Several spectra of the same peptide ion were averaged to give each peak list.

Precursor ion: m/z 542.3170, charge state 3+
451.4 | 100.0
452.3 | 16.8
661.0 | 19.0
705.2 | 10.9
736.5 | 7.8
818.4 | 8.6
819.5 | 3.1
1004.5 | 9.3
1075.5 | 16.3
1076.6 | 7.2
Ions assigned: 451.4 -> y(1), 736.5 -> y(4), 705.2 -> b(4), 818.4 -> b(5), 1004.5 -> b(7), 1075.5 -> b(8), 452.3 -> y(1) isotope, 819.5 -> b(5) isotope, 1076.6 -> b(8) isotope
Proposed peptide: (+304.21)-GVEDLADAVK(+304.21) (confident, 99%)
Calculated monoisotopic mass: 1623.9293 Da
Matched intensity: 90%
Bond coverage: 6 of 9

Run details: Material from Arabidopsis thaliana was analysed. Fragmented by CID. Fragments were measured at unit resolution, so match them within 0.5 m/z.